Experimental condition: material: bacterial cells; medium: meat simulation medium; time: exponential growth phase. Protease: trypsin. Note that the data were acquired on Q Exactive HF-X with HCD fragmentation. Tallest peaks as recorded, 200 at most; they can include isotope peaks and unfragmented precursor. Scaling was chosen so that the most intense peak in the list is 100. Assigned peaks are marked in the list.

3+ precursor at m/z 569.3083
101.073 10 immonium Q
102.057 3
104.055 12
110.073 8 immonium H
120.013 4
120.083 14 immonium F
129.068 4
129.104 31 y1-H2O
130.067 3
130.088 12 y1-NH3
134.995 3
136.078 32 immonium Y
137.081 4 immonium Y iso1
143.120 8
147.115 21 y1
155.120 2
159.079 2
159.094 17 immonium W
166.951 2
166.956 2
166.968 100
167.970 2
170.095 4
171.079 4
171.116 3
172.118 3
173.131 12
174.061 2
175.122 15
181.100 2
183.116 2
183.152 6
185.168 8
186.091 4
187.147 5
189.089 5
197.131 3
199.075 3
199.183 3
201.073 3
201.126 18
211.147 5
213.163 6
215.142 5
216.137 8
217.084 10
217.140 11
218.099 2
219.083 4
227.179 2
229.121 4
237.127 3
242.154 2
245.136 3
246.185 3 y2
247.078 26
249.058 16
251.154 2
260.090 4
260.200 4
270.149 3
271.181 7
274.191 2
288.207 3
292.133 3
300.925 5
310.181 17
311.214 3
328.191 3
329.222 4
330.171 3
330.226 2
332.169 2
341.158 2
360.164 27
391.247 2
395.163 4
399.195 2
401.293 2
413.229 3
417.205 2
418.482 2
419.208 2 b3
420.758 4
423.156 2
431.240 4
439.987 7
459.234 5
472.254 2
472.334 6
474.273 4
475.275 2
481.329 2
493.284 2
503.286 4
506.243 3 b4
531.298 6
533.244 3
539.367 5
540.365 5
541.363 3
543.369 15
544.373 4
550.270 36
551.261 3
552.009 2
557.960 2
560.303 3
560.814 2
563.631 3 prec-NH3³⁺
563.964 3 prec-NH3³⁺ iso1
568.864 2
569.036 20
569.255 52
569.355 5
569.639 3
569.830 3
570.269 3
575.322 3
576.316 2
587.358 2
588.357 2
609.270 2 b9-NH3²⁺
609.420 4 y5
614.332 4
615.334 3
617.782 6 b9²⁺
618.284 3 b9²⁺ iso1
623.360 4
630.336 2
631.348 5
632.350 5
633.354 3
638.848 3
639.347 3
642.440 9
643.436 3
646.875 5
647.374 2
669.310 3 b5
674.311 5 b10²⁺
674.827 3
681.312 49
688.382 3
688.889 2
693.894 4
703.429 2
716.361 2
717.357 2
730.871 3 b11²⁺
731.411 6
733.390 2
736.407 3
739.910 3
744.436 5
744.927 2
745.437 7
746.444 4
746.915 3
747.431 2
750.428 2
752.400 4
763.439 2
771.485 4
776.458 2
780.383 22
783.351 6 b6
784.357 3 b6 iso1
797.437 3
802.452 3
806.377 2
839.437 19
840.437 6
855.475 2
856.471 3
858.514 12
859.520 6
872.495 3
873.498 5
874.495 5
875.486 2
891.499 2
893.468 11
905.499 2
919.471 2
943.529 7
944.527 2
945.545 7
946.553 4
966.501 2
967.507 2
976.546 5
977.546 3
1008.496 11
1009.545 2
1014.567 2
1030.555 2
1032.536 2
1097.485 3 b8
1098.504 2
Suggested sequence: RFDSYNWQHLLVK [99%]
Monoisotopic mass: 1704.8736 Da
Precursor mass error: +17.2 ppm
Explained intensity: 16%
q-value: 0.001
Source protein: Transketolase (tkt, A0A1D2K664)
Residues: 206-218
Taxon: Brochothrix thermosphacta
Observed mass: 1704.903 Da
Order not fixed by the main ion series: R1-D3, W7-Q8
Apparently also in the isolation window: MDLVMPYDR [z=2] - y1 175.122, b2 247.078, b3 360.164, b4 459.234, y4 550.270, y5 681.312, y6 780.383, y7 893.468, y8 1008.496